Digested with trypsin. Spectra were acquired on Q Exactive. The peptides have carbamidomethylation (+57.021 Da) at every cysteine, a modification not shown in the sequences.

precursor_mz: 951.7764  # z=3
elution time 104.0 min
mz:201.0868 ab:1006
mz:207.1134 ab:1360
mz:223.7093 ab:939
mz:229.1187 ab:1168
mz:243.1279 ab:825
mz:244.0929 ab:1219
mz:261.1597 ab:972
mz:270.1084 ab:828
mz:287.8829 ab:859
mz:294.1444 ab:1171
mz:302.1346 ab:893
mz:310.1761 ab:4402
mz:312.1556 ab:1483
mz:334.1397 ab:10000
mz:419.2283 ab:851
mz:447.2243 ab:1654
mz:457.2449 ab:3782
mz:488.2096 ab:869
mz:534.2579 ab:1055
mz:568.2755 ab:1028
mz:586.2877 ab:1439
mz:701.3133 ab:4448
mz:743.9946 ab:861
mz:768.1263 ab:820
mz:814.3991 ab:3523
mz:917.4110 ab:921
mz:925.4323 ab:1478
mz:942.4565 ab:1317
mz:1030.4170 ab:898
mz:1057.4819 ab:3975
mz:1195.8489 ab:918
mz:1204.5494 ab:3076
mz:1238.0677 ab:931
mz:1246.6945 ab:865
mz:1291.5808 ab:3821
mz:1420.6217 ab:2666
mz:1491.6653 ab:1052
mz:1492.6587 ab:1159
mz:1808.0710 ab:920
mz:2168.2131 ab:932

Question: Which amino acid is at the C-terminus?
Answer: K (lysine).

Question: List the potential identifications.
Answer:
* ADFLSGTNGAVEVTAESFDQIDEFYK - confident, 99%

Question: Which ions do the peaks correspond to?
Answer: 201.0868: internal AE | 229.1187: internal VE | 244.0929: internal DQ | 261.1597: internal FL | 302.1346: internal TAE | 310.1761: y2 | 334.1397: b3 | 419.2283: a4 | 447.2243: b4 | 457.2449: y3 | 534.2579: b5 | 568.2755: y4-H2O | 586.2877: y4 | 701.3133: y5 | 814.3991: y6 | 925.4323: y7-NH3 | 942.4565: y7 | 1057.4819: y8 | 1204.5494: y9 | 1291.5808: y10 | 1420.6217: y11 | 1491.6653: y12 | 1492.6587: y12 M+1

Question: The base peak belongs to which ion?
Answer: The signal at m/z 334.1397 corresponds to b3, namely the first 3 residues (ADF), charge 1+.

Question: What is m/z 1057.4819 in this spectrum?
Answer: m/z 1057.4819 is due to y8, that is, the last 8 residues (DQIDEFYK), charge 1+.

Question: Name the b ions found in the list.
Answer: b3, b4 and b5.

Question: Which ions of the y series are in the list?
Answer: y2, y3, y4, y5, y6, y7, y8, y9, y10, y11 and y12.